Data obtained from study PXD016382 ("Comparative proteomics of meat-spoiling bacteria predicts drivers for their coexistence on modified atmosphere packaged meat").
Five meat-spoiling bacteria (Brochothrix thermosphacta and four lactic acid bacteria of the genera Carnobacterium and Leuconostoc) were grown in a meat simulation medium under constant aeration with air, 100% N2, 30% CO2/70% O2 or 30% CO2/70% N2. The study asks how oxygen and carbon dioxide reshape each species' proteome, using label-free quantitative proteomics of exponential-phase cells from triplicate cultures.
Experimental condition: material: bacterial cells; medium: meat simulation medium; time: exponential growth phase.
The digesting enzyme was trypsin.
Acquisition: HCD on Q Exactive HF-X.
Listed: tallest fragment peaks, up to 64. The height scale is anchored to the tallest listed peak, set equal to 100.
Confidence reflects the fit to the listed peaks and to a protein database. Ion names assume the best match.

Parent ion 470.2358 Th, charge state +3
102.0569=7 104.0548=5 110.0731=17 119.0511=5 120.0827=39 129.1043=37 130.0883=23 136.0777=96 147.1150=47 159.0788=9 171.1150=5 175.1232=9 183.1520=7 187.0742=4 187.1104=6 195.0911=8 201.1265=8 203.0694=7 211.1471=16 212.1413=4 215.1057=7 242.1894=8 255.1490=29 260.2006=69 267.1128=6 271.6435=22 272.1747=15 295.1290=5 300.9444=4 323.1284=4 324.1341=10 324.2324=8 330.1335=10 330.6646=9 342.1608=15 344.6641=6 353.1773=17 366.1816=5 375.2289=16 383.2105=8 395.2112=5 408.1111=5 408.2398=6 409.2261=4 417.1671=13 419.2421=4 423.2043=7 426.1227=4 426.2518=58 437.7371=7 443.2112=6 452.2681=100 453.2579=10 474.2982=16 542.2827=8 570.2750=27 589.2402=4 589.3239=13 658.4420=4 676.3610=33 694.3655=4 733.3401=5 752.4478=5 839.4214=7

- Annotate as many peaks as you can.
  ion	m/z
y1	147.1150
y2	260.2006
y3	375.2289
y4	474.2982
y5	589.3239
y6	676.3610
y7	839.4214
b3	342.1608
b5	570.2750
b6	733.3401
y1-18	129.1043
y1-17	130.0883
y2-18	242.1894
a5	542.2827
int. DV-28	187.1104
int. GH	195.0911
int. SD	203.0694
int. DV	215.1057
int. HE	267.1128
int. GHE	324.1341
int. DVD	330.1335
int. HEV	366.1816
int. SDVD	417.1671
int. GHEV	423.2043
immonium E	102.0569
immonium H	110.0731
immonium F	120.0827
immonium Y	136.0777

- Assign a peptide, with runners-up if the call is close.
  FGHEVYSDVDLK
Probability: 0.99
Other possibilities: n/a

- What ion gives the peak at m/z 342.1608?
  The ion b3 accounts for m/z 342.1608: the first 3 residues (FGH), charge 1+.

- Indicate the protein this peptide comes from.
  Putative tRNA (cytidine(34)-2'-O)-methyltransferase (trmL, A0A4R9CJE0, Carnobacterium divergens), residues 82 to 93.

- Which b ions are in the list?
  b3, b5 and b6.